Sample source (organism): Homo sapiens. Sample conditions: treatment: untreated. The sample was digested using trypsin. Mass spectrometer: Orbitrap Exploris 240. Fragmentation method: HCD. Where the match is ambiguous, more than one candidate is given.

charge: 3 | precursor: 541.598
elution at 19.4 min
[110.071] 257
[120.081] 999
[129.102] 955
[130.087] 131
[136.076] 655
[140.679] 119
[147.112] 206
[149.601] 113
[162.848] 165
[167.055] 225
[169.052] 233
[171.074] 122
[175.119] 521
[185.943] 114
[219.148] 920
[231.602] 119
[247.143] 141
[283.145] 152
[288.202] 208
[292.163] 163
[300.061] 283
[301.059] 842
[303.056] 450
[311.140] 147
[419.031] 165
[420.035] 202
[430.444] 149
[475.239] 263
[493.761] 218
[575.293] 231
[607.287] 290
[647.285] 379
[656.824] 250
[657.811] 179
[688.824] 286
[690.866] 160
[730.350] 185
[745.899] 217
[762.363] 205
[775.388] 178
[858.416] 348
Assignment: VFYYKM(+15.99)KGDYHR
Est. probability: 99%
Lower-ranked matches: n/a
Modified residues: oxidation on M6 | Formula: C76H107N19O19S | Calculated mass: 1621.7711 Da | Bond coverage: 7 of 11 | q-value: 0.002 | Protein: 14-3-3 protein epsilon (YWHAE, P62258) | Species: Homo sapiens
Fragment annotation:
ion	m/z
immonium H	110.071
immonium F	120.081
immonium Y	136.076
y1	175.119
a2	219.148
b2	247.143
internal FY-CO	283.145
internal YK	292.163
internal FY	311.140
y3	475.239
y9-CH4SO²⁺	575.293
y9²⁺	607.287
y5	647.285
y10-CH4SO²⁺	656.824
y10²⁺	688.824
y11²⁺	762.363
y6	775.388
y7-CH4SO	858.416